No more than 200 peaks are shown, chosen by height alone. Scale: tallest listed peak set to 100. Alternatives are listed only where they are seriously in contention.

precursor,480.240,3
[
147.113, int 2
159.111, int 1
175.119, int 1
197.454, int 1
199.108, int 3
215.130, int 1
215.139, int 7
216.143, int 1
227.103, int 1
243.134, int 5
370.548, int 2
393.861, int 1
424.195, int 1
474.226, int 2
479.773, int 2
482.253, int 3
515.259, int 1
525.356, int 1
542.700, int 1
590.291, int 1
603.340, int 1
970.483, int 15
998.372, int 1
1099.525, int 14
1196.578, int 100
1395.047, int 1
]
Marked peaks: 175.12 y1 +R | 515.26 y4 +PNE | 970.48 y8 | 1099.53 y9 +E | 1196.58 y10 +P | 243.13 b2 +LE | 215.14 a2 | 199.11 int. EP-CO | 227.10 int. EP | 216.14 a2 isotope
Ranked matches: {"LEPEGQNRPNER": 0.90}
Intensity explained: 88%
Cleavages seen: 5 of 11
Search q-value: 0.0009
Protein match: Histone-lysine N-methyltransferase NSD3 (Nsd3, Q6P2L6)

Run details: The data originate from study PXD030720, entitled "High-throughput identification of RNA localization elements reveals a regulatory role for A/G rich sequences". Organism: Mus musculus. Conditions of this sample: material: RNA pull-down eluate from differentiated neuronal cell lysate; extract: desthiobiotinylated RNA affinity purification. Proteins were cut into peptides with trypsin. The instrument used was Q Exactive HF. Note that fragments of known charge are reported as if singly charged.